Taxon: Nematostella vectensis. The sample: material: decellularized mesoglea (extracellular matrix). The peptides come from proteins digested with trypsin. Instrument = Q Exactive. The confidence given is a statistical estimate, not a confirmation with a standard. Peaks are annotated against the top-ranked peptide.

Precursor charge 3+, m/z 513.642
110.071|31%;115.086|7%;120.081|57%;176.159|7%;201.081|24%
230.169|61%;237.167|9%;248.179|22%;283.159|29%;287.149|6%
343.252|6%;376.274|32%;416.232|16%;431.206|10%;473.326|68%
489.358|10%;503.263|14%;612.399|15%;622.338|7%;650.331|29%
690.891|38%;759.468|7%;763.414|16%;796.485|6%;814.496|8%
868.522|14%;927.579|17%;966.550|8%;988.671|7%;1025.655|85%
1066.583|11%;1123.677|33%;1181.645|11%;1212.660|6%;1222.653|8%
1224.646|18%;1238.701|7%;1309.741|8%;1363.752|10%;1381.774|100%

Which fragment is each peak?
| m/z | ion |
|---|---|
| 376.274 | y1 |
| 473.326 | y2 |
| 237.167 | y2++ |
| 1123.677 | y7 |
| 1238.701 | y8 |
| 416.232 | b2 |
| 503.263 | b3 |
| 650.331 | b4 |
| 763.414 | b5 |
| 1066.583 | b7 |
| 612.399 | y3-NH3 |
| 759.468 | y4-NH3 |
| 622.338 | a4 |
| 120.081 | imm(F) |
| 230.169 | tag ion |

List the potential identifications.
- [TMT6plex]-ADSFLFRPK[TMT6plex] [0.99]

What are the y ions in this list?
y1, y2, y7 and y8.

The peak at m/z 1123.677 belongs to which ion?
Identity of m/z 1123.677: y7 - the last 7 residues (SFLFRPK), charge 1+.